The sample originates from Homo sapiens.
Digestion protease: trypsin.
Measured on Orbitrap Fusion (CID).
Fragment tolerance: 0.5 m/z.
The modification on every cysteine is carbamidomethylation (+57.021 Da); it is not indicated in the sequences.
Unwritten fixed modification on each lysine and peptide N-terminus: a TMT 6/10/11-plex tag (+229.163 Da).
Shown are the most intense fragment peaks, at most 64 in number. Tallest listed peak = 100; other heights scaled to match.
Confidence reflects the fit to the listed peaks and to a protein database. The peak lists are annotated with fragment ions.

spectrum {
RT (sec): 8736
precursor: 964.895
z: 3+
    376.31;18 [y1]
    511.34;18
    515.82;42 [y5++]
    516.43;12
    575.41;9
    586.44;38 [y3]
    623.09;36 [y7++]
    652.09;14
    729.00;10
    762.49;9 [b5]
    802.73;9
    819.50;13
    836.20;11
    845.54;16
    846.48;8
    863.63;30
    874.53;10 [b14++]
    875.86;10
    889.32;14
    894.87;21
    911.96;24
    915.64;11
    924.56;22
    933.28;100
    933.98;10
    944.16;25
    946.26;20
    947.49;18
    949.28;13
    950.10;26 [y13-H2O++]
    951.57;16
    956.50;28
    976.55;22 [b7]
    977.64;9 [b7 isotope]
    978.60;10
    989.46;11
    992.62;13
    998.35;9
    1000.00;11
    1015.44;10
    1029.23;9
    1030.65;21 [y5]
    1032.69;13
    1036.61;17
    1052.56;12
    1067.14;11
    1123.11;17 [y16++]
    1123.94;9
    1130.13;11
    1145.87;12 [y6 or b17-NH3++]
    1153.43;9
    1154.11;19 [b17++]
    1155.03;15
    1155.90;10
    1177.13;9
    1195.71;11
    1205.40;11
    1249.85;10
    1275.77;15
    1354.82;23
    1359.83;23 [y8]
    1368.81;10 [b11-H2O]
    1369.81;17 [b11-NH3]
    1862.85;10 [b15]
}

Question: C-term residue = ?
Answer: Lysine (K).

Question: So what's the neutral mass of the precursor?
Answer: A neutral mass of 2891.663 Da follows from (m/z − 1.00728) × 3.

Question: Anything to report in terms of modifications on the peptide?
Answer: No modification to report.

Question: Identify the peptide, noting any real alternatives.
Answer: {"NSSMLTLPLSLFDVDSKPLK": 0.99}

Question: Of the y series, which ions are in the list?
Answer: y1, y3, y5, y7, y8 and y16.

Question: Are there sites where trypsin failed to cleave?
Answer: None.